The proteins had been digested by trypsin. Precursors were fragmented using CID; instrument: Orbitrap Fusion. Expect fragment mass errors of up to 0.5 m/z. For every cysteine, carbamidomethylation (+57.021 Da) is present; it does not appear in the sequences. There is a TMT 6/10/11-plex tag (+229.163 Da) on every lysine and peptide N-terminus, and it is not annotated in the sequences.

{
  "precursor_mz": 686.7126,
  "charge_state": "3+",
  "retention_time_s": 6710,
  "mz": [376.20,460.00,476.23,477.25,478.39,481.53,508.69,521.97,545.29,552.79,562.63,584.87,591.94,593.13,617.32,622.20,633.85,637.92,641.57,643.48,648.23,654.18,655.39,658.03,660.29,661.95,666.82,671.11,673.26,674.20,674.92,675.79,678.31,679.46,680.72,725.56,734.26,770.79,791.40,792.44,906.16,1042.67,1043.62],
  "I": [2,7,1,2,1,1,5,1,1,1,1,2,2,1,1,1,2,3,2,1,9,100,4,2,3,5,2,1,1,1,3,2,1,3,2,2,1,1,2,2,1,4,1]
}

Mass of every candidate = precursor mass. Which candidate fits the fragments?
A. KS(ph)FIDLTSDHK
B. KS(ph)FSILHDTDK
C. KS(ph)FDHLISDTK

Answer: C, KS(ph)FDHLISDTK. Matched b and y ions: 2 for A, 3 for B and 11 for C.

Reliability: confident, 99%
Peak identities:
376.20	y1
460.00	b4-H3PO4++
477.25	y2
478.39	y2 M+1
508.69	b4++
641.57	b7-H3PO4++
654.18	p-H3PO4+++
679.46	y4
791.40	b9++
792.44	y5
1042.67	y7
1043.62	y7 M+1